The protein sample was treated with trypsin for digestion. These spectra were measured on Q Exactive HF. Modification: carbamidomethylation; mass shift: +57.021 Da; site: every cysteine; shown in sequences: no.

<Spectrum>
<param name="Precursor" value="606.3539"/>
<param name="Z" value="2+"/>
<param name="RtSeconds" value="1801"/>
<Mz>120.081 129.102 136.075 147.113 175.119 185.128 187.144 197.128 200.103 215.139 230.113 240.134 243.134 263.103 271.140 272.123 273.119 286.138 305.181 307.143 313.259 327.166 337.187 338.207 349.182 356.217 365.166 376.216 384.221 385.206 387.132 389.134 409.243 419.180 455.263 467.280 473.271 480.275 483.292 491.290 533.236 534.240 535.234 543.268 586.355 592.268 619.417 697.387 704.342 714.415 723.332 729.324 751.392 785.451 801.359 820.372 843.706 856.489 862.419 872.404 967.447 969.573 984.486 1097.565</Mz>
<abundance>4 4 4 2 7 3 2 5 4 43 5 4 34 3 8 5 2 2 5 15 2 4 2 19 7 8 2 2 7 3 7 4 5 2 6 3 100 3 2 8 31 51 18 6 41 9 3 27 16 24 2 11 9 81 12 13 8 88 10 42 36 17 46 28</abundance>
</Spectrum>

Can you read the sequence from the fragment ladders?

Given a precursor m/z of 606.3539 and a charge of 2+, the neutral mass equals 1210.693 Da.

The y ladder begins at 19.018 (water plus a proton) and is read from the C-terminus:
y1 147.113: +128.095 = K
y3 305.181: +158.068 = a gap that fits A + S, or G + T (order open)
y4 376.216: +71.035 = A
y5 473.271: +97.055 = P
y6 586.355: +113.084 = L/I
y7 714.415: +128.060 = Q
y8 785.451: +71.036 = A
y9 856.489: +71.038 = A
y10 969.573: +113.084 = L/I
Step from the last y ion to MH+: 242.13 = a gap that fits E + L/I, or K + N (order open)

b ions, from the N-terminus, starting at a proton (1.007):
b2 243.134: +242.127 = a gap that fits E + L/I, or K + N (order open)
b3 356.217: +113.083 = L/I

So far the sequence reads <gap 242.127>LAAQLPA<gap 158.068>K, with masses in place of the unread parts. Each L may be isoleucine.

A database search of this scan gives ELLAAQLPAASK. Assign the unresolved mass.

242.127: EL, 242.127 by calculation
158.068: AS, 158.069 by calculation
The peptide's calculated mass is 1210.692 Da.

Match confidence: 99%
Annotation:
  147.11 y1
  305.18 y3
  376.22 y4
  473.27 y5
  586.36 y6
  714.42 y7
  785.45 y8
  856.49 y9
  969.57 y10
  243.13 b2
  356.22 b3
  129.10 y1-H2O
  455.26 y5-H2O
  697.39 y7-NH3
  384.22 y8-H2O++
  338.21 b3-H2O
  409.24 b4-H2O
  215.14 a2
  185.13 int(LA)
  200.10 int(AQ)
  230.11 int(AAS)
  240.13 int(PAA)
  271.14 int(AAQ)
  327.17 int(PAAS)